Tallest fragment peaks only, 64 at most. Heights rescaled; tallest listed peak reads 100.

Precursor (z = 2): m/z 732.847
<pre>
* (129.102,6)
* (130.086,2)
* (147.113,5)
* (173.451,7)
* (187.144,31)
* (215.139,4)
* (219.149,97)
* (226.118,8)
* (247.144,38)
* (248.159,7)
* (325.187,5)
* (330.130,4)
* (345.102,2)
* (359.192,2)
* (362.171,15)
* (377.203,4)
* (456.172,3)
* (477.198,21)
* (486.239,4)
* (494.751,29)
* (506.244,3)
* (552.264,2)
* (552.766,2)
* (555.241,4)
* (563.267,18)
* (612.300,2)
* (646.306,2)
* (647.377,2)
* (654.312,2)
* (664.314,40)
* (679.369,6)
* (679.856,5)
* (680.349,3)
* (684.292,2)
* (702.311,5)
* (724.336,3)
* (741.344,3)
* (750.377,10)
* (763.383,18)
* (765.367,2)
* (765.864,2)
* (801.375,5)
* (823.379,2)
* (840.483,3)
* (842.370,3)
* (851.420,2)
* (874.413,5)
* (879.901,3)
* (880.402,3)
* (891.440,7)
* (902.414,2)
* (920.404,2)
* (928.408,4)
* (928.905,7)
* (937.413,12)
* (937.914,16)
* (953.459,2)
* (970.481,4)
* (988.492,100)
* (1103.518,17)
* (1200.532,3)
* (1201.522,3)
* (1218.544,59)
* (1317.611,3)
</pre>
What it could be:
1. FVDDPQVTGEETK [firm]
Mods: none; Elemental formula: C63H97N15O25; Theoretical neutral mass: 1463.6780 Da; Intensity explained: 79%; Cleavages seen: 12 of 12; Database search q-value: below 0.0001; Protein match: Phosphoglycerate kinase (pgk, C0CYP0); Residues: 92-104; Precursor neutral mass: 1463.679 Da; Order not shown by the fragments: none
Annotation:
| m/z | ion |
|---|---|
| 129.10 | y1-18 |
| 130.09 | y1-17 |
| 147.11 | y1 |
| 219.15 | a2 |
| 226.12 | PQ internal |
| 247.14 | b2 |
| 248.16 | y2 |
| 325.19 | PQV internal |
| 330.13 | VDD internal |
| 359.19 | y3-18 |
| 362.17 | b3 |
| 377.20 | y3 |
| 456.17 | DDPQ internal |
| 477.20 | b4 |
| 486.24 | y9-17^2+ |
| 494.75 | y9^2+ |
| 506.24 | y4 |
| 552.26 | y10^2+ |
| 552.77 | y10^2+ isotope |
| 563.27 | y5 |
| 612.30 | PQVTGE internal |
| 646.31 | y6-18 |
| 664.31 | y6 |
| 684.29 | b6-18 |
| 702.31 | b6 |
| 724.34 | precursor-17^2+ |
| 763.38 | y7 |
| 801.38 | b7 |
| 874.41 | y8-17 |
| 891.44 | y8 |
| 970.48 | y9-18 |
| 988.49 | y9 |
| 1103.52 | y10 |
| 1200.53 | y11-18 |
| 1201.52 | y11-17 |
| 1218.54 | y11 |
| 1317.61 | y12 |

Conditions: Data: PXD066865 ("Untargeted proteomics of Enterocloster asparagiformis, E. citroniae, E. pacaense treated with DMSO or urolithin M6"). The sample: material: cell lysate; treatment: vehicle (DMSO); time: 4 h. The protease used was trypsin. Mass spectrometer used: Orbitrap Fusion.